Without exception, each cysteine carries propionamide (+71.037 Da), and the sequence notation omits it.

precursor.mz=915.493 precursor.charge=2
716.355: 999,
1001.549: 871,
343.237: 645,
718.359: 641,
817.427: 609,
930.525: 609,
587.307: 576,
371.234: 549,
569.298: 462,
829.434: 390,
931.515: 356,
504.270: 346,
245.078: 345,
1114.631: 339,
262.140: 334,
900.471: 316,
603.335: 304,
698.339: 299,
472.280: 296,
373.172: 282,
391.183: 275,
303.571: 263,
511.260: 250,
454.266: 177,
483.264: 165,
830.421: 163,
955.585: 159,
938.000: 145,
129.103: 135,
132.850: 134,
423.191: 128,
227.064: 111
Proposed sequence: GCSQLRLAVLDWNKR
Match probability: 90%
Calculated mass: 1828.9730 Da
Bonds covered: 5 of 14
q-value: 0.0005
From protein: Thialysine N-epsilon-acetyltransferase (SAT2, Q7PCJ8)
Residues: 121-135
Protein's organism: Bos taurus
Precursor neutral mass: 1828.971 Da
Residues the ladder does not order: G1-R6, V9-L10, W12-R15
Peak identities: {"y4": 603.335, "b6-H2O": 698.339, "b6": 716.355, "y5": 718.359, "b7": 829.434, "b8": 900.471, "y7": 930.525, "y8": 1001.549, "y9": 1114.631}

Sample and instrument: Sample from Bos taurus. Sample details: strain: German Holstein; material: kidney cortex and medulla; medium: total mixed ration, 15% crude protein. Enzyme used for proteolysis: trypsin. Spectra from Q Exactive HF.